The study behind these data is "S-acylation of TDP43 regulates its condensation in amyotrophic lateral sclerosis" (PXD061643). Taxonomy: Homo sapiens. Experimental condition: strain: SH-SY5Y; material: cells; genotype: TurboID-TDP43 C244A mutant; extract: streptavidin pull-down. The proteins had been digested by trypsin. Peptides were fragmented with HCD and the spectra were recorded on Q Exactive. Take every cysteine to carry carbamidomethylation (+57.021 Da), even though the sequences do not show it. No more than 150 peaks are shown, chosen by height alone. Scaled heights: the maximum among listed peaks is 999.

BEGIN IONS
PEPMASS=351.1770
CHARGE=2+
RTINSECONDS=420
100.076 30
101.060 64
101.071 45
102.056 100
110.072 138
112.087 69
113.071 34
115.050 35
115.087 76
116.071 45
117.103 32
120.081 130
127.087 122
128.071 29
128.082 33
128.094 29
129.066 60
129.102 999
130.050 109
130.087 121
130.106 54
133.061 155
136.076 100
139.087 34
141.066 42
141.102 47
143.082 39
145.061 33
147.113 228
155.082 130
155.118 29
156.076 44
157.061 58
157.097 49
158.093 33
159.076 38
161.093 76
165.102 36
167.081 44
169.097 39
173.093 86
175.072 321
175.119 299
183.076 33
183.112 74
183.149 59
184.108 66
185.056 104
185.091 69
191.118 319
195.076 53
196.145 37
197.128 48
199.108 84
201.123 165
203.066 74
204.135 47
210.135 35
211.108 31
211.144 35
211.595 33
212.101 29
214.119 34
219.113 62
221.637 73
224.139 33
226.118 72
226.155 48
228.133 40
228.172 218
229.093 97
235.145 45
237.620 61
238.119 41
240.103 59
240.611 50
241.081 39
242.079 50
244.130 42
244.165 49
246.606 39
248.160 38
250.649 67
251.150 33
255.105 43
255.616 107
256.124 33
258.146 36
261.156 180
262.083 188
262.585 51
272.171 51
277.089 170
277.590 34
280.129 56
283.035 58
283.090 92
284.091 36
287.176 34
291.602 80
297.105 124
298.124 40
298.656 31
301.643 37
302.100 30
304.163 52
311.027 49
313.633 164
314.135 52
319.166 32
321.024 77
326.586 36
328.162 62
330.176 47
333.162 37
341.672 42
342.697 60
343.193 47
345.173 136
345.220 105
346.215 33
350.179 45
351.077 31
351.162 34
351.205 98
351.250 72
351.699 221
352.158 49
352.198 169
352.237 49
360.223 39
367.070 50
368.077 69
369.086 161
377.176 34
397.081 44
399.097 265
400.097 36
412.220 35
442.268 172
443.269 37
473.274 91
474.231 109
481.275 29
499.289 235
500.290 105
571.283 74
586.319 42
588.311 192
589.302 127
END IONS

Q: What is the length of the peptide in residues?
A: 7 residues long.

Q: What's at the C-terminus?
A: Residue: lysine (K).

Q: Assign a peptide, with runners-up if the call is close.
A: DSGPPTK (confident)

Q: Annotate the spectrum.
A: 147.113 [y1+] | 248.160 [y2+] | 442.268 [y4+] | 221.637 [y4++] | 499.289 [y5+] | 586.319 [y6+] | 203.066 [b2+] | 129.102 [y1-H2O+] | 130.087 [y1-NH3+] | 481.275 [y5-H2O+] | 185.056 [b2-H2O+] | 242.079 [b3-H2O+] | 175.072 [a2+] | 130.106 [y1-H2O+ isotope] | 443.269 [y4+ isotope] | 500.290 [y5+ isotope]

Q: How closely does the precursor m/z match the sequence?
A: Error in ppm: +0.4 (calculated m/z 351.1769).

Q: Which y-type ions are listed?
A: y1, y2, y4, y5 and y6.

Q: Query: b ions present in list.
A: b2.

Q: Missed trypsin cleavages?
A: Missed sites: 0.